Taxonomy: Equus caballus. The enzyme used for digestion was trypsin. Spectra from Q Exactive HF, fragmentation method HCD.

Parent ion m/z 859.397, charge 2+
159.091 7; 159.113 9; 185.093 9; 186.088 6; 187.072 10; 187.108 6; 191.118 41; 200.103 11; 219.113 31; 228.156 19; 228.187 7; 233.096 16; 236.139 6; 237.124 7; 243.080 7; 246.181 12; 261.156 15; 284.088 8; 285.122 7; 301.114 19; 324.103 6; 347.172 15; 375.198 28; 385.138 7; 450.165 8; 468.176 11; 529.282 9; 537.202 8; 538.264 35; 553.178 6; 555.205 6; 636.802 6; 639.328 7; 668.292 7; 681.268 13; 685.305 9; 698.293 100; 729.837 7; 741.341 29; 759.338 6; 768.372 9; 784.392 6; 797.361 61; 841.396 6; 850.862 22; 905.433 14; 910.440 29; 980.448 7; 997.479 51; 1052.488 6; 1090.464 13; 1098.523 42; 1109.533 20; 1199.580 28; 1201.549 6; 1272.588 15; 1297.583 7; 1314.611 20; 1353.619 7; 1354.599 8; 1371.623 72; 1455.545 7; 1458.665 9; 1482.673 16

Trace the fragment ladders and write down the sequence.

The precursor has m/z 859.397 and charge 2+, which gives a neutral mass of 1716.779 Da.

y fragments, read from the C-terminus, starting with one water and one proton (19.018):
y2 261.156: +242.138 = a gap that may be E + L/I, or K + N (this step gives no order)
y3 375.198: +114.042 = N
y4 538.264: +163.066 = Y
y5 698.293: +160.029 = C(+57.02)
y6 797.361: +99.068 = V
y7 910.440: +113.079 = L/I
y8 997.479: +87.039 = S
y9 1098.523: +101.044 = T
y10 1199.580: +101.057 = T
y11 1314.611: +115.031 = D
y12 1371.623: +57.012 = G
What remains between the final y ion and the whole peptide (MH+)? 346.16 = a gap (residues unknown)

b series (read from the N-terminus; start 1.007, a proton):
b2 219.113: +218.106 = a gap that may be A + F (this step gives no order)
b3 347.172: +128.059 = Q

Partial sequence: [218.106]QGDTTSLVC[Carbamidomethyl]YN[242.138]. L is written for L/I.

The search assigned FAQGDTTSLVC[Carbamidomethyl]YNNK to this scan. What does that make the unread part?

Gap 218.106 -> FA (218.106)
Gap 242.138 -> NK (242.138)
The peptide's calculated mass is 1716.778 Da.

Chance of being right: 99%
Peak annotations: {"186.088": "int QG", "191.118": "a2", "200.103": "int AQ", "219.113": "b2", "261.156": "y2", "301.114": "int QGD", "324.103": "int C[Carbamidomethyl]Y", "347.172": "b3", "375.198": "y3", "538.264": "y4", "681.268": "y5-NH3", "698.293": "y5", "741.341": "y13-H2O++", "797.361": "y6", "910.440": "y7", "980.448": "y8-NH3", "997.479": "y8", "1098.523": "y9", "1199.580": "y10", "1297.583": "y11-NH3", "1314.611": "y11", "1353.619": "y12-H2O", "1354.599": "y12-NH3", "1371.623": "y12"}